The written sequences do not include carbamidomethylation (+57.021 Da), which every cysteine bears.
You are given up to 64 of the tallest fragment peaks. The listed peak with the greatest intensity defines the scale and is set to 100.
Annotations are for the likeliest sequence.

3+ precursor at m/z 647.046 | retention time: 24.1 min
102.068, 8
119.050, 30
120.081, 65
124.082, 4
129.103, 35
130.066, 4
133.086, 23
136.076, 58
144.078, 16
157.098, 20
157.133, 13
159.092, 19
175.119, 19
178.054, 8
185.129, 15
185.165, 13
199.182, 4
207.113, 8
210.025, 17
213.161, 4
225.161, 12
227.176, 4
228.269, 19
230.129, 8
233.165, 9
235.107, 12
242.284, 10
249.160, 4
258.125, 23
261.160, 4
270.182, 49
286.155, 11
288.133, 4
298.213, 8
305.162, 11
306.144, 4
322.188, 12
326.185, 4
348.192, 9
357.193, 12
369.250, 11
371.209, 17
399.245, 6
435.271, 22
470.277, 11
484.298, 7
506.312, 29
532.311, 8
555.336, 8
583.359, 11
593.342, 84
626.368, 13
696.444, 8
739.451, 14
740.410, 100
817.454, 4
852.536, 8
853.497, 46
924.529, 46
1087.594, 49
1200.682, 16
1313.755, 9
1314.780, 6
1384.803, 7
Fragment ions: 740.41 is y6, 593.34 is y5, 120.08 is immonium F, 136.08 is immonium Y, 1087.59 is y9, 270.18 is b3, 924.53 is y8, 853.50 is y7, 129.10 is a2, 506.31 is y4, 258.13 is int WA, 435.27 is y3, 157.10 is b2, 175.12 is y1, 159.09 is immonium W, 371.21 is int WAL, 1200.68 is y10, 185.13 is int AL, 739.45 is b7, 185.17 is int VI-CO, 626.37 is b6, 157.13 is int AL-CO, 357.19 is int VWA, 235.11 is int YA, 322.19 is y2, 369.25 is b4, 286.16 is int VW, 470.28 is int IVWA, 305.16 is y2-NH3, 233.17 is int LF-CO, 1313.76 is y11, 348.19 is int LYA, 207.11 is int YA-CO, 555.34 is b5, 298.21 is int ALL, 230.13 is int WA-CO, 852.54 is b8, 1384.80 is y12, 288.13 is int FSA-H2O, 213.16 is int VI, 261.16 is int LF, 227.18 is int LL, 199.18 is int LL-CO, 306.14 is int FSA
Interpretation: GVIVWALLYALFSAIFR, 99%
Molecular formula: C98H147N21O20
Theoretical neutral mass: 1938.1131 Da
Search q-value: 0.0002
Protein's organism: Plasmodium falciparum
Order taken from the database: G1-V2

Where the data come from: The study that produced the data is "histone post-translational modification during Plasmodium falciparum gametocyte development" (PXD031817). Species sampled: Plasmodium falciparum 3D7. Digestion was done with trypsin. Acquisition instrument: Q Exactive Plus.